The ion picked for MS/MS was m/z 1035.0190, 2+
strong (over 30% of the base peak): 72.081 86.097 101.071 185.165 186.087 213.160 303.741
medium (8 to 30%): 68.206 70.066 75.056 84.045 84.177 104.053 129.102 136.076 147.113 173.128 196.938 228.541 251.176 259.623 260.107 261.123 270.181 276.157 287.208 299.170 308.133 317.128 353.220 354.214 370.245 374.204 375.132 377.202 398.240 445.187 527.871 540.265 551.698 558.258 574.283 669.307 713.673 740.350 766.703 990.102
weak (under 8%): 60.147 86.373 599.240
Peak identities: {"y1": 147.113, "y2": 276.157, "y3": 377.202, "y4": 540.265, "y5": 669.307, "y6": 740.350, "b2": 213.160, "b3": 270.181, "b4": 398.240, "y1-H2O": 129.102, "a2": 185.165, "a4": 370.245, "internal GQ": 186.087, "internal QM": 260.107, "internal PY": 261.123, "internal IGQ": 299.170, "internal GQM": 317.128, "internal PYI": 374.204, "internal MQD": 375.132, "internal GQMQ": 445.187, "internal PYIAE": 574.283, "P immonium": 70.066, "V immonium": 72.081, "E-H2O immonium": 84.045, "L/I immonium": 86.097, "Q immonium": 101.071, "M immonium": 104.053, "Y immonium": 136.076}
Shortlist:
- VIGQMQDIAPYIAEYTEK | 99%
Modified residues: none; Formula: C93H145N21O30S; Precursor mass error: +2.3 ppm; Intensity explained: 74%; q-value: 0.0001; Species: Fructobacillus tropaeoli; Order not fixed by the main ion series: V1-I2, M5-I12

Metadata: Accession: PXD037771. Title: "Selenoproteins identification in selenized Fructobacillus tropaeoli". The biological source of the sample is Fructobacillus tropaeoli. The digest was prepared with trypsin. For these measurements the instrument was Q Exactive HF and fragmentation was done by HCD.